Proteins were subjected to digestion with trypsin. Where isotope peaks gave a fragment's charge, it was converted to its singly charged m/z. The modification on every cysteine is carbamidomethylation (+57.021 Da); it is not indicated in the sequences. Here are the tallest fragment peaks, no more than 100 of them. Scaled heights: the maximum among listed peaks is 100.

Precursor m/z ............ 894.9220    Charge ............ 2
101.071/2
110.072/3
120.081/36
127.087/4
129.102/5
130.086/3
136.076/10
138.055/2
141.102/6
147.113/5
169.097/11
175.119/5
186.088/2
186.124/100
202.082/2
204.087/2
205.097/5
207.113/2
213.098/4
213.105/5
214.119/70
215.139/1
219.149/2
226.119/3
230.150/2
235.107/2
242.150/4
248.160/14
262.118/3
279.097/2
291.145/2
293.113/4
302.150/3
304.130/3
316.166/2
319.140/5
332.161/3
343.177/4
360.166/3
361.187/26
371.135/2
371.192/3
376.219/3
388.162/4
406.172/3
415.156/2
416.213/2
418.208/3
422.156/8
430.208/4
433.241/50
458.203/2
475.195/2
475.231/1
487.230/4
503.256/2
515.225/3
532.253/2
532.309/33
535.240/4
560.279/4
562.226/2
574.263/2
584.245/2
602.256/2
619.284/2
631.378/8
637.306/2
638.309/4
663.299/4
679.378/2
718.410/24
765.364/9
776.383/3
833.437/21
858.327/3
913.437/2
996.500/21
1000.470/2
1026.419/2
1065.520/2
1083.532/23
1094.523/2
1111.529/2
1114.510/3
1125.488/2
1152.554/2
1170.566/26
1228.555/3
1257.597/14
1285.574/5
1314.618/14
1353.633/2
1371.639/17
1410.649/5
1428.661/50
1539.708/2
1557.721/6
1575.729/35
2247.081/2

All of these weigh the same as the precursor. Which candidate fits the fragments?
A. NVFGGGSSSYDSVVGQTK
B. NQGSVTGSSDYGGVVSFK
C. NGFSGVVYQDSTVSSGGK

Pick A, NVFGGGSSSYDSVVGQTK. Matched ions (b and y): 22 for A, 1 for B and 3 for C.

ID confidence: 0.99
Peak identities: y1 = 147.11, y2 = 248.16, y3 = 376.22, y4 = 433.24, y5 = 532.31, y6 = 631.38, y7 = 718.41, y8 = 833.44, y9 = 996.50, y10 = 1083.53, y11 = 1170.57, y12 = 1257.60, y13 = 1314.62, y14 = 1371.64, y15 = 1428.66, y16 = 1575.73, b2 = 214.12, b3 = 361.19, b4 = 418.21, b5 = 475.23, b6 = 532.25, b7 = 619.28, y1-H2O = 129.10, y1-NH3 = 130.09, y2-H2O = 230.15, y4-NH3 = 416.21, y10-H2O = 1065.52, y11-H2O = 1152.55, y14-H2O = 1353.63, y15-H2O = 1410.65, y16-H2O = 1557.72, b3-H2O = 343.18, b5-NH3 = 458.20, b6-NH3 = 515.23, b7-NH3 = 602.26, a2 = 186.12, GQ internal = 186.09, GGS internal = 202.08, FG internal = 205.10, FGG internal = 262.12, YD internal = 279.10, FGGG internal = 319.14, imm(Q) = 101.07, imm(F) = 120.08, imm(Y) = 136.08